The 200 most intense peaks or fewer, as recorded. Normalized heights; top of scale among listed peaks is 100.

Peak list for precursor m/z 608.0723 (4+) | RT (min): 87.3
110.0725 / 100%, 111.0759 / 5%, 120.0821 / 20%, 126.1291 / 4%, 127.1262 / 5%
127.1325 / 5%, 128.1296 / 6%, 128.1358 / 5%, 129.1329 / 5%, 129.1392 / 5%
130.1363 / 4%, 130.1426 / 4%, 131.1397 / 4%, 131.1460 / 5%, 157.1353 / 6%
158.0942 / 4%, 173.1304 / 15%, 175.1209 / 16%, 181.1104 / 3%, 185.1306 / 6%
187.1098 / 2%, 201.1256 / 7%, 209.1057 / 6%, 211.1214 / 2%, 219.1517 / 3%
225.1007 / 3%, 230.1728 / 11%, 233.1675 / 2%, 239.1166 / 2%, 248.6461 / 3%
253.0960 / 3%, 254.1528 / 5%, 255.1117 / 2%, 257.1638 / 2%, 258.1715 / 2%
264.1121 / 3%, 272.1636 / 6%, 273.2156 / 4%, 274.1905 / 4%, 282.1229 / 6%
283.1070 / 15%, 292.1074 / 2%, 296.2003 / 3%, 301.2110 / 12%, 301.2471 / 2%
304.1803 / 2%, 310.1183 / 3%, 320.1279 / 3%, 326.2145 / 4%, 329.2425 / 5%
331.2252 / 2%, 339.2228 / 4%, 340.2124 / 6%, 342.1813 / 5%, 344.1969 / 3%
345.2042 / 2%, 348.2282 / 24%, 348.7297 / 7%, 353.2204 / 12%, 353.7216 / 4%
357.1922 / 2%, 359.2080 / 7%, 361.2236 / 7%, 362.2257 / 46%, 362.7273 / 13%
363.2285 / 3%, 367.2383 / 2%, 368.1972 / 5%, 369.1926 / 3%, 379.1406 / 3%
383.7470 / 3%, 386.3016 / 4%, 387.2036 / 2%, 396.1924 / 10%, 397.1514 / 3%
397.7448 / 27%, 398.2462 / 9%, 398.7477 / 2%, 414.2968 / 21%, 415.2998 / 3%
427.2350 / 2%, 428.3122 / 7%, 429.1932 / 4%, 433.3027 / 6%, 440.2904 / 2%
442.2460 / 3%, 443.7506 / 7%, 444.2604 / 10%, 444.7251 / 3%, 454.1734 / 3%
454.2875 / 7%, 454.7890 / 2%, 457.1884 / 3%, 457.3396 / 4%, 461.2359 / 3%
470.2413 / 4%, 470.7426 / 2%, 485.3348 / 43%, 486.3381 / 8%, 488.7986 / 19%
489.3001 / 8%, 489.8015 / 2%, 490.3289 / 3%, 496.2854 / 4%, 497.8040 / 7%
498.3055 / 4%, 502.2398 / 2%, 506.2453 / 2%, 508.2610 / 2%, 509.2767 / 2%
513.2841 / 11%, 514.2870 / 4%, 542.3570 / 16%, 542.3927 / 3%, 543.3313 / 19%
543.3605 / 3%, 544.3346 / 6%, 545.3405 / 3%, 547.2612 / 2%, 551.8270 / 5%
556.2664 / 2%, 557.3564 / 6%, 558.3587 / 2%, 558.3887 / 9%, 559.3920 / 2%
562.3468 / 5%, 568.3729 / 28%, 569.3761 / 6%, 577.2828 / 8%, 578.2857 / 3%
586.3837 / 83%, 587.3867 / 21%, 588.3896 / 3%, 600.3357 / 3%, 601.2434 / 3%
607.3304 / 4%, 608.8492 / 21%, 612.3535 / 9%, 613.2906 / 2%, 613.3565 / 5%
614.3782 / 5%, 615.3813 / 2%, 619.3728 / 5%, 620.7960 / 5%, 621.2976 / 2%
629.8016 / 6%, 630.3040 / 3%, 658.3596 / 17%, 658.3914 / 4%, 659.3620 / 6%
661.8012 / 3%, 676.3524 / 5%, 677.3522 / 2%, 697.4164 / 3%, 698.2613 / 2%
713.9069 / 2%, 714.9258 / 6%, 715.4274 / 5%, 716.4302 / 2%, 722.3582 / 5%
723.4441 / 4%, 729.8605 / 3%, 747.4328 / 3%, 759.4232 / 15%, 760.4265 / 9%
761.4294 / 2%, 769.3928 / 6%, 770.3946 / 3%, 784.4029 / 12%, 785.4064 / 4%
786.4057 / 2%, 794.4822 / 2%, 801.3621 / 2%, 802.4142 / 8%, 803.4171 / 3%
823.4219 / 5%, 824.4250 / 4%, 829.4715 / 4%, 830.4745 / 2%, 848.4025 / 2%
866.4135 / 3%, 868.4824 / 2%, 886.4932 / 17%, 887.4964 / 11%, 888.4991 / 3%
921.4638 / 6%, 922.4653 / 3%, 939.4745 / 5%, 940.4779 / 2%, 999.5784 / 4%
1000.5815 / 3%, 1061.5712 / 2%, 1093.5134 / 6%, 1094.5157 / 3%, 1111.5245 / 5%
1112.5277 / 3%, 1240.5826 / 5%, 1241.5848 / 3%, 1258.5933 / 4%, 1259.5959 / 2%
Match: [TMT6plex]-ALATHALSIFGDHQDVM[Dioxidation]SVR
P(correct): 85%
Cleavages seen: 14 of 19
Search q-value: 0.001
Organism: Desulfitobacterium hafniense
Neutral mass: 2428.260 Da
Fragment matches:
- imm(H), 110.0725
- imm(H) isotope, 111.0759
- imm(F), 120.0821
- reporter ion, 126.1291
- reporter ion, 127.1262
- reporter ion, 127.1325
- reporter ion, 128.1296
- reporter ion, 128.1358
- reporter ion, 129.1329
- reporter ion, 129.1392
- reporter ion, 130.1363
- reporter ion, 130.1426
- reporter ion, 131.1397
- reporter ion, 131.1460
- LA-CO internal, 157.1353
- y1-NH3, 158.0942
- LS-CO internal, 173.1304
- y1, 175.1209
- HA-CO internal, 181.1104
- LA internal, 185.1306
- SV internal, 187.1098
- LS internal, 201.1256
- HA internal, 209.1057
- TH-CO internal, 211.1214
- DH-CO internal, 225.1007
- whole tag, 230.1728
- TH internal, 239.1166
- DH internal, 253.0960
- ALS-H2O internal, 254.1528
- y2-NH3, 257.1638
- ALS internal, 272.1636
- a1, 273.2156
- y2, 274.1905
- b1, 301.2110
- GDH internal, 310.1183
- FGD internal, 320.1279
- y3-NH3, 344.1969
- b5-H2O²⁺, 353.2204
- b5-H2O²⁺ isotope, 353.7216
- y3, 361.2236
- b5²⁺, 362.2257
- b5²⁺ isotope, 362.7273
- b5²⁺ 2nd isotope, 363.2285
- a2, 386.3016
- b6²⁺, 397.7448
- b6²⁺ isotope, 398.2462
- b6²⁺ 2nd isotope, 398.7477
- b2, 414.2968
- b2 isotope, 415.2998
- b7²⁺, 454.2875
- b7²⁺ isotope, 454.7890
- FGDH internal, 457.1884
- a3, 457.3396
- b3, 485.3348
- b3 isotope, 486.3381
- b8-H2O²⁺, 488.7986
- b8-H2O²⁺ isotope, 489.3001
- b8-H2O²⁺ 2nd isotope, 489.8015
- b8²⁺, 497.8040
- b8²⁺ isotope, 498.3055
- y8²⁺, 502.2398
- y4-H2O, 506.2453
- a4, 558.3887
- a4 isotope, 559.3920
- b4-H2O, 568.3729
- b4-H2O isotope, 569.3761
- b4, 586.3837
- b4 isotope, 587.3867
- b4 2nd isotope, 588.3896
- y11²⁺, 661.8012
- b12²⁺, 713.9069
- b5, 723.4441
- b6, 794.4822
- y7-H2O, 848.4025
- y7, 866.4135

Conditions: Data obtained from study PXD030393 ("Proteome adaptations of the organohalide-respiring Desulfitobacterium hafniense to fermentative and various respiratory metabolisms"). The sample material stems from Desulfitobacterium hafniense DCB-2. Sample conditions: strain: DCB-2; material: cells; extract: OFF-Gel peptide fraction; fraction: 07. The peptides result from digestion with trypsin. The measurements used Orbitrap Fusion Lumos as the mass spectrometer and HCD for fragmentation.